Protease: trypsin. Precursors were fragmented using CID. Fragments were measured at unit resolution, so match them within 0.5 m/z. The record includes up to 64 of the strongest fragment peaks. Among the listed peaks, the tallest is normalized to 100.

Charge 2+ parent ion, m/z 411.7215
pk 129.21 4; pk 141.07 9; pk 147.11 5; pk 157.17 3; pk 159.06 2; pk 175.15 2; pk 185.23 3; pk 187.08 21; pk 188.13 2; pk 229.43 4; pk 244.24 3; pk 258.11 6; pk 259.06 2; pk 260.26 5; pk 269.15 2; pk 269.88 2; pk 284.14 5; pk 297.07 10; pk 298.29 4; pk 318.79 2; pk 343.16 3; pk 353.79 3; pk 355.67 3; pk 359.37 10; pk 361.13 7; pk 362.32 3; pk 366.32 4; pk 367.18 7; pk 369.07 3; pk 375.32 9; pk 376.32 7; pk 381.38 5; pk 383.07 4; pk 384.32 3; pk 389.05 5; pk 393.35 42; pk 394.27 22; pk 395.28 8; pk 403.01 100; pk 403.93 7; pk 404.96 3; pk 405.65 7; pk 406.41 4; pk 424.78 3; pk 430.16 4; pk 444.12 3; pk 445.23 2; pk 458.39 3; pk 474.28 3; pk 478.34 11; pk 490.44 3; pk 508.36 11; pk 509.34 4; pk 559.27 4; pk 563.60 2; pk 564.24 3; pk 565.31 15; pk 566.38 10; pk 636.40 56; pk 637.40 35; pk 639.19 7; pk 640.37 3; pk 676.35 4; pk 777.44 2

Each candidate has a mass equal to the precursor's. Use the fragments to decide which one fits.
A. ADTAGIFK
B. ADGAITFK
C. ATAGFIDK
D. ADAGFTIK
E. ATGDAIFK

D fits best. b and y ions that find a matching peak: 7 for A, 9 for B, 5 for C, 12 for D and 5 for E.

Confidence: very high, 99%
Identified fragments:
- y(1), 147.11
- y(2), 260.26
- y(4), 508.36
- y(5), 565.31
- y(6), 636.40
- b(2), 187.08
- b(3), 258.11
- b(7), 676.35
- b(4)-H2O, 297.07
- b(5)-H2O, 444.12
- a(2), 159.06
- precursor-H2O 2+, 403.01
- y(4) isotope, 509.34